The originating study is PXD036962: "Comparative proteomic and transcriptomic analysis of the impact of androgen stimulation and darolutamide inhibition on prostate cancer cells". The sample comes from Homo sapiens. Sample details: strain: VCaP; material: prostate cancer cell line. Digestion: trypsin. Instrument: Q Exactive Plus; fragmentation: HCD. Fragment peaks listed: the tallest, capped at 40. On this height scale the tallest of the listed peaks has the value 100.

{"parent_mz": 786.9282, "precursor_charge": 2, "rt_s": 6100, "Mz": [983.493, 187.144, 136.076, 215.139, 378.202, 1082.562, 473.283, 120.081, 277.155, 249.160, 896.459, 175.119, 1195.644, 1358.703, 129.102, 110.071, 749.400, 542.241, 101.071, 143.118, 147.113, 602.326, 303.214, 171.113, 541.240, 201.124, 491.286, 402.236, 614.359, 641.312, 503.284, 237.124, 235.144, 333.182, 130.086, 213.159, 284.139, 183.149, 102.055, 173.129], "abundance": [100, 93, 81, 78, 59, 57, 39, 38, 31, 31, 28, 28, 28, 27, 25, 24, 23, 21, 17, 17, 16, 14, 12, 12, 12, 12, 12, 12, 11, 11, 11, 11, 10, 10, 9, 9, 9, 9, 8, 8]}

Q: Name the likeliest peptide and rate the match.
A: TIYLVSFFEGLQR
Est. probability: 0.99

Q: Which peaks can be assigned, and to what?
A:
| m/z | ion |
|---|---|
| 175.119 | y(1) |
| 473.283 | y(4) |
| 602.326 | y(5) |
| 749.400 | y(6) |
| 896.459 | y(7) |
| 983.493 | y(8) |
| 1082.562 | y(9) |
| 1195.644 | y(10) |
| 1358.703 | y(11) |
| 215.139 | b(2) |
| 378.202 | b(3) |
| 491.286 | b(4) |
| 187.144 | a(2) |
| 143.118 | int. GL-CO |
| 171.113 | int. GL |
| 213.159 | int. LV |
| 249.160 | int. IY-CO |
| 277.155 | int. IY |
| 101.071 | imm(Q) |
| 102.055 | imm(E) |
| 120.081 | imm(F) |
| 136.076 | imm(Y) |

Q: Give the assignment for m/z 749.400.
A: The peak at m/z 749.400 is y(6): the last 6 residues (FEGLQR), charge 1+.

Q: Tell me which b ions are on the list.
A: b2, b3 and b4.